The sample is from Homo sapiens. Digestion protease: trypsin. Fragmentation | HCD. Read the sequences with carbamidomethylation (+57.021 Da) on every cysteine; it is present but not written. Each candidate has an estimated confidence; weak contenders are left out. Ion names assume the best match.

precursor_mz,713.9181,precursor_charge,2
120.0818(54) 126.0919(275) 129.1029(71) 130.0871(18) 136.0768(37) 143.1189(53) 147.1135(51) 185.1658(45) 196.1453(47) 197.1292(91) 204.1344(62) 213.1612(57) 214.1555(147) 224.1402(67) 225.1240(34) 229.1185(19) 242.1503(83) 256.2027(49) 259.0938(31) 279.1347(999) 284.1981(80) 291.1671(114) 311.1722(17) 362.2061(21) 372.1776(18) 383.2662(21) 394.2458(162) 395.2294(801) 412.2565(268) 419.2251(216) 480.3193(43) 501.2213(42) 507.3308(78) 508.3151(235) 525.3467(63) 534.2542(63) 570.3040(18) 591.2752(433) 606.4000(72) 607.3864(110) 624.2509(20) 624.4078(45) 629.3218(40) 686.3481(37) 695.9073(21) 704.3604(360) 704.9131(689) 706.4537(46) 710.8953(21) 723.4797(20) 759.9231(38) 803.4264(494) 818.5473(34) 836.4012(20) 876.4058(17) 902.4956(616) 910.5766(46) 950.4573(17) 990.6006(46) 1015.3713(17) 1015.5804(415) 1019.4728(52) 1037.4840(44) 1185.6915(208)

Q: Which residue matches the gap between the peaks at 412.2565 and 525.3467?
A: Gap 113.0902: leucine or isoleucine (L/I), residue mass 113.0841.

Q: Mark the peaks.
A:
147.11 y1
204.13 y2
291.17 y3
362.21 y4
419.23 y5
534.25 y6
591.28 y7
704.36 y8
803.43 y9
902.50 y10
1015.58 y11
1185.69 y12
242.15 b2
412.26 b3
525.35 b4
624.41 b5
723.48 b6
129.10 y1-H2O
130.09 y1-NH3
686.35 y8-H2O
224.14 b2-H2O
225.12 b2-NH3
394.25 b3-H2O
395.23 b3-NH3
507.33 b4-H2O
508.32 b4-NH3
606.40 b5-H2O
607.39 b5-NH3
706.45 b6-NH3
818.55 b7-H2O
990.60 b9-H2O
214.16 a2
704.91 precursor-H2O^2+
185.17 int. IV-CO
213.16 int. IV
256.20 int. LK[+42.0106]-CO
284.20 int. LK[+42.0106]
383.27 int. K[+42.0106]IV
126.09 Imm-K(ac)-NH3
143.12 Imm-K(ac)

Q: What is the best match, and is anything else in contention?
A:
1) QLK[+42.0106]IVVLGDGASGK, probability 99%

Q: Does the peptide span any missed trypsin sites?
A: No site was missed.

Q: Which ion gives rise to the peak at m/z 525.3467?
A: m/z 525.3467 is identified as b4, representing the first 4 residues (QLKI), charge 1+.